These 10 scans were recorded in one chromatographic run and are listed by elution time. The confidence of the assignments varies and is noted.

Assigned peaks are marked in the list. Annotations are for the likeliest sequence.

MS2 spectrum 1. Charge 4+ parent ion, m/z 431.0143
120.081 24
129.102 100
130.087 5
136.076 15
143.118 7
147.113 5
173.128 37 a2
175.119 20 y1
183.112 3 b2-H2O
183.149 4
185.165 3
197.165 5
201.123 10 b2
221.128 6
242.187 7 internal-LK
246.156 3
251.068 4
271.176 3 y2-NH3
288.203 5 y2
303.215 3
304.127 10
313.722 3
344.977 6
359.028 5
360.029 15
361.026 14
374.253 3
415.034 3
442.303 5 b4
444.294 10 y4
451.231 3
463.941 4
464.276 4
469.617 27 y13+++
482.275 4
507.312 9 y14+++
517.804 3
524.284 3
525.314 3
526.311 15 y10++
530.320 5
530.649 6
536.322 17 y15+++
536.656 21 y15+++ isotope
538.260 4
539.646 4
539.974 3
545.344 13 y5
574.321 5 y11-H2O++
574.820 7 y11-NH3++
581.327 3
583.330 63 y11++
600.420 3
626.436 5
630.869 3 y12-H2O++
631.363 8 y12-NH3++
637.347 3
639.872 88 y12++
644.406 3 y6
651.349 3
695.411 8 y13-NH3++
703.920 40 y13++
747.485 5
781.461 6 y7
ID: LSLKINGGRHVTGVLR isolated at M+1 [0.99]
Calculated mass: 1719.0268 Da
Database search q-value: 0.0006
Precursor neutral mass: 1720.028 Da (M+1 peak)

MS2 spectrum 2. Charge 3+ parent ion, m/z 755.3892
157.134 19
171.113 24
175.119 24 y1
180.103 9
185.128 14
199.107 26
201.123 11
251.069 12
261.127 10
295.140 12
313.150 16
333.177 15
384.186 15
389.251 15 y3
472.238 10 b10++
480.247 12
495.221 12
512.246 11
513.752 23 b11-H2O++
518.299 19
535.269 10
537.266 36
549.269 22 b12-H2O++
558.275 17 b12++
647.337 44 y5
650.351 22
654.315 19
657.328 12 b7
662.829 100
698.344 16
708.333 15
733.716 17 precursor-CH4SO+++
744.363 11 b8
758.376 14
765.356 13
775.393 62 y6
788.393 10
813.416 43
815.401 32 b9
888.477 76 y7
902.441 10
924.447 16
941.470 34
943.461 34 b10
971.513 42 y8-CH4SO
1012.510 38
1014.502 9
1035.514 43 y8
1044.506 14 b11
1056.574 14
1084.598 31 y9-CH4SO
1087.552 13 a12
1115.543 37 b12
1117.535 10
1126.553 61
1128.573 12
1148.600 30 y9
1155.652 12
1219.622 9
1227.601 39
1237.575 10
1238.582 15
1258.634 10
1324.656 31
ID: GADGRLSSAQTALM[Oxidation]LQEETIR isolated at M+1 [0.99]
Calculated mass: 2262.1274 Da
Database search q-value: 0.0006
Precursor neutral mass: 2263.146 Da (M+1 peak)

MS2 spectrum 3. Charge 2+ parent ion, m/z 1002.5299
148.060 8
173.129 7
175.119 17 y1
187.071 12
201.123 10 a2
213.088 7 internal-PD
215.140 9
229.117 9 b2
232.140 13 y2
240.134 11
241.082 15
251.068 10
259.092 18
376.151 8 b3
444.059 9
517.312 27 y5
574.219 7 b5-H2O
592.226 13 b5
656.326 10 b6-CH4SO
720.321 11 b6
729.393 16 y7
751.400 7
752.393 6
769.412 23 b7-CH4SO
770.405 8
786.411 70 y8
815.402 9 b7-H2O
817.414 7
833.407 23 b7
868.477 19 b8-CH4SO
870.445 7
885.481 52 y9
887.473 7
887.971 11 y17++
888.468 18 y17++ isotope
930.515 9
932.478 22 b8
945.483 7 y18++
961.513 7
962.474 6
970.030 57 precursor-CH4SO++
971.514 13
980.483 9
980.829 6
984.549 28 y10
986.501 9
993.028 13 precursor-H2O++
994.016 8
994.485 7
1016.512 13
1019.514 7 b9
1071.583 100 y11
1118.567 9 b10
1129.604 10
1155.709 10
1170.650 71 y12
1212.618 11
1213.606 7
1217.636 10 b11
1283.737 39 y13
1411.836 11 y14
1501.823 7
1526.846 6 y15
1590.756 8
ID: IDM[Oxidation]TDKLVSVVGPDSVVGR isolated at M+1 [0.99]
Calculated mass: 2002.0405 Da
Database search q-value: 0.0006
Precursor neutral mass: 2003.045 Da (M+1 peak)

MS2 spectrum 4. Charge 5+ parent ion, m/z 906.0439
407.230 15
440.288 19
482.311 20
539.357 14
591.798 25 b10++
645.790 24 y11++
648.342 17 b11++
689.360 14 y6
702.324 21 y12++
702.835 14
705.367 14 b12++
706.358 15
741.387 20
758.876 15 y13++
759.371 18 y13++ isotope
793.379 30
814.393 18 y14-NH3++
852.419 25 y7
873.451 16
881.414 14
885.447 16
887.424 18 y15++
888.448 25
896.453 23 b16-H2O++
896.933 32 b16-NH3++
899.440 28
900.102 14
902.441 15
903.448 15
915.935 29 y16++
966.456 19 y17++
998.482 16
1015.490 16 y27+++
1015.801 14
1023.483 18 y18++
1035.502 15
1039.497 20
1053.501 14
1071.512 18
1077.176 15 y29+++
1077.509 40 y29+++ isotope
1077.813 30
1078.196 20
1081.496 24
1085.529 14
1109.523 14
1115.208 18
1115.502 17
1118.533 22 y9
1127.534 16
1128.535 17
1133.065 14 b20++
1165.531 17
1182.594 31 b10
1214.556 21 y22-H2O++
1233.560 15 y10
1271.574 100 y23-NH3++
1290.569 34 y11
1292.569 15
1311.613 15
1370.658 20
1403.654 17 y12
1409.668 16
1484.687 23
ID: IQKHQAFEAELNANQSRLDAVDNTGEQLIGDEHYASDQIR isolated at M+2 [0.80]
Precursor neutral mass: 4525.183 Da (M+2 peak)

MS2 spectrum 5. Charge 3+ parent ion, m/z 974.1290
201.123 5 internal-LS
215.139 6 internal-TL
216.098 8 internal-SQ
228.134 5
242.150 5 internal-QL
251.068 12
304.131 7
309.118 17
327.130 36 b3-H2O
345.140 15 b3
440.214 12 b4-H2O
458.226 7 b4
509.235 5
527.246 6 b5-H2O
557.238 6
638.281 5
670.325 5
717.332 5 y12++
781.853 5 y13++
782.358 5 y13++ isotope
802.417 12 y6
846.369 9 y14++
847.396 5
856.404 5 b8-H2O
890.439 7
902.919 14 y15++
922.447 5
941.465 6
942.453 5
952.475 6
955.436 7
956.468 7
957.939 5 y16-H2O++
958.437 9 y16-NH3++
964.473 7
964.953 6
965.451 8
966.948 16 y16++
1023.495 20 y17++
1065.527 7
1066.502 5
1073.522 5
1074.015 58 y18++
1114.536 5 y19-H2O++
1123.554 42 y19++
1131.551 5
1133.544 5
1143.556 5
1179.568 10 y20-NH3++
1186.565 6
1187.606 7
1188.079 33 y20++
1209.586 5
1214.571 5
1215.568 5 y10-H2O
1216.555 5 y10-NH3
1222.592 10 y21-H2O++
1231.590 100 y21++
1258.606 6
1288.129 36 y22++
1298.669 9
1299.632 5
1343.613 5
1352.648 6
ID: ESQLSEVTLQLEEAEQTSDENERVR isolated at M+1 [0.99]
Calculated mass: 2918.3741 Da
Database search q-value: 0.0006
Precursor neutral mass: 2919.365 Da (M+1 peak)

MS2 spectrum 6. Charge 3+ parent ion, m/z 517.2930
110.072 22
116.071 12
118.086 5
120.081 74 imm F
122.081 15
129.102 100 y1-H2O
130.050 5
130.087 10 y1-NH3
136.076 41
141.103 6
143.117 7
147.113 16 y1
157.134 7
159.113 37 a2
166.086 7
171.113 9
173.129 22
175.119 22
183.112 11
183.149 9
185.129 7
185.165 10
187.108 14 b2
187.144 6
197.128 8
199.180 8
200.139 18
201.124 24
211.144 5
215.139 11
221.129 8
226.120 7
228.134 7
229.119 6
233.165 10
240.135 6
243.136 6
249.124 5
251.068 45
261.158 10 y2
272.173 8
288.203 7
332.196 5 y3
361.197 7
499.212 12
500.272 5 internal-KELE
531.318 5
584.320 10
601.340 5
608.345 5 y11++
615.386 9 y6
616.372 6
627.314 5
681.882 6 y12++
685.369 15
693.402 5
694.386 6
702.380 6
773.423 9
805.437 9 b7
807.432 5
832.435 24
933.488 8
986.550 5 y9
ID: SVFTKELEVALANK isolated at M+1 [0.95]
Calculated mass: 1547.8559 Da
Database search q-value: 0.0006
Precursor neutral mass: 1548.857 Da (M+1 peak)

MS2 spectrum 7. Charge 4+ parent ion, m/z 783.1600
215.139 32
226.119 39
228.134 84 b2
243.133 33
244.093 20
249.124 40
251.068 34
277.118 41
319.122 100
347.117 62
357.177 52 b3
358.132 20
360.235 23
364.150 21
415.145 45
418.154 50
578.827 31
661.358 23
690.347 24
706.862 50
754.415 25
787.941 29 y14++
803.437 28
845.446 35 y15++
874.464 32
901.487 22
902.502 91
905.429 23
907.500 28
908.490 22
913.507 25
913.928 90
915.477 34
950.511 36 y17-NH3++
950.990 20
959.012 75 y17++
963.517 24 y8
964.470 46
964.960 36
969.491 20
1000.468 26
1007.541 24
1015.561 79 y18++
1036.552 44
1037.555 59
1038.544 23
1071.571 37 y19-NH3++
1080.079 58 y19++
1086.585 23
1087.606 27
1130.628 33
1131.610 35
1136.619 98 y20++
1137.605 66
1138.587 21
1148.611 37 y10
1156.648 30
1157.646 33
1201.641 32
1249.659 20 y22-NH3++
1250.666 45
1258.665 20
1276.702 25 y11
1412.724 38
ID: NLEAANNELEINLDNALKANGEFQKNLK isolated at M+2 [0.80]
Precursor neutral mass: 3128.611 Da (M+2 peak)

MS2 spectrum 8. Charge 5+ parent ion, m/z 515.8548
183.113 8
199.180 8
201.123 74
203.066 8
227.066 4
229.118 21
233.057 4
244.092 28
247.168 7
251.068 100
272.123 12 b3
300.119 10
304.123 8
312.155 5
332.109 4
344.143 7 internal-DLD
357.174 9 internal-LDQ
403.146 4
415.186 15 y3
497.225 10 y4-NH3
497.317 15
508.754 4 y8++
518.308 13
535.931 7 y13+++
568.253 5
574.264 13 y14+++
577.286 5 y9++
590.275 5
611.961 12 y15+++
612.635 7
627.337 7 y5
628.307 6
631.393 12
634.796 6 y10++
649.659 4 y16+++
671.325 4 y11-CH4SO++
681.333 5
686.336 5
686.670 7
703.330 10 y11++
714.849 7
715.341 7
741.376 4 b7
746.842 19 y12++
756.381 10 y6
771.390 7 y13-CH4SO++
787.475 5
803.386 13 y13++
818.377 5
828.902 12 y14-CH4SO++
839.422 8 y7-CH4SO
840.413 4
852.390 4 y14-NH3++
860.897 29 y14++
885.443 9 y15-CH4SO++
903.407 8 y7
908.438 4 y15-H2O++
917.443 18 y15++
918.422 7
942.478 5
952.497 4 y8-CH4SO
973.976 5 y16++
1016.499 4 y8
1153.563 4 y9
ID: GVDLDQLLDLSHDHLM[+15.9949]ELVHCR isolated at M+1 [0.90]
Precursor neutral mass: 2574.238 Da (M+1 peak)

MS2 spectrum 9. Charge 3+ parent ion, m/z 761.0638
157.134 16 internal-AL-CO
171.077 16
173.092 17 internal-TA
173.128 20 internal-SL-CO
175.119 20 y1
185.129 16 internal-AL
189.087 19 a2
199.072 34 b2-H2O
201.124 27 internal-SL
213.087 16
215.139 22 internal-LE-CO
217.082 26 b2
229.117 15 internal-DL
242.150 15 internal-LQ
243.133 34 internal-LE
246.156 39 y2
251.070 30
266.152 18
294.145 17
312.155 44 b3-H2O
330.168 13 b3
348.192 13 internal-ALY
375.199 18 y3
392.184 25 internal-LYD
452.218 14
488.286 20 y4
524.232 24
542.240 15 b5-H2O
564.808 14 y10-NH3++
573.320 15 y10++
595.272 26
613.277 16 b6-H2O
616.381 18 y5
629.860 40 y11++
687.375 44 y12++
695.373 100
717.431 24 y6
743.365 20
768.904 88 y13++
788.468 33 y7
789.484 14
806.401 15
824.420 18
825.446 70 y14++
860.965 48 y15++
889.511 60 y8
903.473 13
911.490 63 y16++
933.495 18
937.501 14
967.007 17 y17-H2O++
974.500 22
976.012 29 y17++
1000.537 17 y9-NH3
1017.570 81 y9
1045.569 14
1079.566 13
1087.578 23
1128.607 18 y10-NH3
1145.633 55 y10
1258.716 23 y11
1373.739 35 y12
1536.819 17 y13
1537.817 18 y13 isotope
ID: ESLETALYDLQQTATKLEAR isolated at M+1 [0.99]
Calculated mass: 2279.1645 Da
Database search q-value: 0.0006
Precursor neutral mass: 2280.170 Da (M+1 peak)

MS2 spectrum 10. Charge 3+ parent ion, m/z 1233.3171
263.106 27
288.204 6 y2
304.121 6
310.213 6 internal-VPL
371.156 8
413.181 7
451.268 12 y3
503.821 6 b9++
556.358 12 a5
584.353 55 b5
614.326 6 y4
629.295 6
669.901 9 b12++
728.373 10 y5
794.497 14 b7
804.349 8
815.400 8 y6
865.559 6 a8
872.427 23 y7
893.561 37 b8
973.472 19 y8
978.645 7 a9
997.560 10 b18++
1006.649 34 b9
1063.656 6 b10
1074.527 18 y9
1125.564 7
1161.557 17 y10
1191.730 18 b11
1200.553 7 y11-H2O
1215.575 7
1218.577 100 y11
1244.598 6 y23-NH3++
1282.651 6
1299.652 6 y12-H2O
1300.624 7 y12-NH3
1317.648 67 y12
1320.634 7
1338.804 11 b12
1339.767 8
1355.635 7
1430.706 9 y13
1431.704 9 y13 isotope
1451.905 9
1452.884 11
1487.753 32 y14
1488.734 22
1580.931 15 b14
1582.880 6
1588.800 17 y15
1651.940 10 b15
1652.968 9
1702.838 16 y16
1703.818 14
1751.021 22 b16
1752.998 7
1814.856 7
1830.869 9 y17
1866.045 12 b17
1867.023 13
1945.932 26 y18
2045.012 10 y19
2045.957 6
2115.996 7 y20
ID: RIQSVPLVIGQFLEAVDQNTGIVGSTTGSNYYIR isolated at M+2 [0.95]
Calculated mass: 3694.9319 Da
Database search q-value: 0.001
Precursor neutral mass: 3696.929 Da (M+2 peak)

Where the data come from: In terms of species, the sample is from Pocillopora acuta. Sample details: material: whole larvae (pool of 10); time: planula larva. Digestion of the proteins employed trypsin. Spectra were acquired by HCD fragmentation; the instrument was Q Exactive HF.